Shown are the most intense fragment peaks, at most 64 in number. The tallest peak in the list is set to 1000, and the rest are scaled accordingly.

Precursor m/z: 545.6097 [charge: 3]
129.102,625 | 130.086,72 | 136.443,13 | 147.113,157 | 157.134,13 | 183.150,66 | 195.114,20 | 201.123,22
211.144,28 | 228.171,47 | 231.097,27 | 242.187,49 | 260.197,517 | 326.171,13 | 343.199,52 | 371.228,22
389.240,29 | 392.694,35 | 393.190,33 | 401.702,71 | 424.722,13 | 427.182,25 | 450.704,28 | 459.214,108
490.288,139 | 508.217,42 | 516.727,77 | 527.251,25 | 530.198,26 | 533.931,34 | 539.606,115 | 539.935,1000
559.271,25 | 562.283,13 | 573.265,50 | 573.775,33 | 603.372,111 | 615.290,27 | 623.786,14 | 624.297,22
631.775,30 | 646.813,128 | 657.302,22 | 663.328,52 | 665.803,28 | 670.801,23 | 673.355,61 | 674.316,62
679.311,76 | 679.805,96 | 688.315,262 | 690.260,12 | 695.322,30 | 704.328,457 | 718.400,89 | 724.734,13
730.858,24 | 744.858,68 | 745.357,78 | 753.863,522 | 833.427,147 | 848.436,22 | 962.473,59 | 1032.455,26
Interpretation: KVDSDKEDDITELK (confidence 99%)
Bond coverage: 11 of 13
Protein: Rap1 GTPase-GDP dissociation stimulator 1 (RAP1GDS1, P52306)
Protein positions: 277-290
Taxon: Homo sapiens
Labelled peaks:
129.102	y1-H2O
130.086	y1-NH3
147.113	y1
211.144	b2-NH3
228.171	b2
231.097	int(TE)
242.187	y2-H2O
260.197	y2
326.171	b3-NH3
343.199	b3
371.228	y3-H2O
389.240	y3
392.694	b7-H2O++
393.190	b7-NH3++
401.702	b7++
450.704	b8-NH3++
459.214	b8++
490.288	y4
508.217	b9-NH3++
516.727	b9++
527.251	b5-H2O
539.606	parent-H2O+++
539.935	parent-NH3+++
573.265	b10++
603.372	y5
646.813	y11++
673.355	b6
679.311	b12-H2O++
679.805	b12-NH3++
688.315	b12++
695.322	y12-H2O++
704.328	y12++
718.400	y6
744.858	b13++
745.357	y13-NH3++
753.863	y13++
833.427	y7
962.473	y8
1032.455	b9

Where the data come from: Origin (species): Homo sapiens. Fragmented by HCD.